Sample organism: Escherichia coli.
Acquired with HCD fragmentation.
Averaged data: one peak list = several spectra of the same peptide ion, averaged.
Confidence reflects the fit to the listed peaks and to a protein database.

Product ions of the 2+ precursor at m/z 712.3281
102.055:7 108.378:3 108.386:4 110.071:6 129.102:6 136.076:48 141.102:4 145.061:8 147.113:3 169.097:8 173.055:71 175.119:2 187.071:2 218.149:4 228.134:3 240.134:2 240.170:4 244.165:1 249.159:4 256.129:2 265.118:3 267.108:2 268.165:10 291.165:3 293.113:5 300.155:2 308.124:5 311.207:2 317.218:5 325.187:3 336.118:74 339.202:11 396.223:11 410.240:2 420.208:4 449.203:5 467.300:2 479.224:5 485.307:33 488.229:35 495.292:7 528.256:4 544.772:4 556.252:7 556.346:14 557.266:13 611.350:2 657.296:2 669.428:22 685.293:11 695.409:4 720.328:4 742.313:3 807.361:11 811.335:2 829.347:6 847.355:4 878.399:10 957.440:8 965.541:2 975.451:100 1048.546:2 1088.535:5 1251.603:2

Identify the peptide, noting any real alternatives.
1. (carb)-EYLPASYHEGSK, 99%

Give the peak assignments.
m/z 102.055: imm. E
m/z 110.071: imm. H
m/z 129.102: y1-H2O
m/z 136.076: imm. Y
m/z 141.102: int PA-CO
m/z 145.061: a1
m/z 147.113: y1
m/z 169.097: int PA
m/z 173.055: b1
m/z 187.071: int EG
m/z 256.129: int PAS
m/z 267.108: int HE
m/z 291.165: y3
m/z 308.124: a2
m/z 336.118: b2
m/z 420.208: y4
m/z 449.203: b3
m/z 479.224: y9-H2O++
m/z 488.229: y9++
m/z 544.772: y10++
m/z 556.252: int PASYH
m/z 557.266: y5
m/z 685.293: int PASYHE
m/z 720.328: y6
m/z 807.361: y7
m/z 878.399: y8
m/z 957.440: y9-H2O
m/z 975.451: y9
m/z 1088.535: y10
m/z 1251.603: y11

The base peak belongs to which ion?
Peak at m/z 975.451, assigned y9: the last 9 residues (PASYHEGSK), charge 1+.

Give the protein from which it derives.
Bifunctional aldehyde-alcohol dehydrogenase AdhE (adhE, P0A9Q7), residues 684 to 695.

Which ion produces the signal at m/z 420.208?
m/z 420.208 represents y4, namely the last 4 residues (EGSK), charge 1+.

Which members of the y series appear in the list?
y1, y3, y4, y5, y6, y7, y8, y9, y10 and y11.